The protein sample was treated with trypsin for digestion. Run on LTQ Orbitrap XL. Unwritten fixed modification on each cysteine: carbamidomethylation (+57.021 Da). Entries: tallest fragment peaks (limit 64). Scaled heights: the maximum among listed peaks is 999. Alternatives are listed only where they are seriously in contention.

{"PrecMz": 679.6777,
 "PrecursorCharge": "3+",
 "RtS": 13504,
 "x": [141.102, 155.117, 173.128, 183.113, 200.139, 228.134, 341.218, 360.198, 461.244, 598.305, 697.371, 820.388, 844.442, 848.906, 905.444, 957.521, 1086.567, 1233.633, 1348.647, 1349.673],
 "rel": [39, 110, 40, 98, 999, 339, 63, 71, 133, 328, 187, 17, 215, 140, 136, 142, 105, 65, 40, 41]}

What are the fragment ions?
mz,ion
360.198,y4
461.244,y5 +T
598.305,y6 +H
697.371,y7 +V
844.442,y8 +F
957.521,y9 +L
1086.567,y10 +E
1233.633,y11 +F
1348.647,y12 +D
820.388,y15++ +SGF
848.906,y16++ +G
905.444,y17++ +L
228.134,b2 +NI
341.218,b3 +L
200.139,a2

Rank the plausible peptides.
NILGSGFDFELFVHTGAGR - near certain, 99%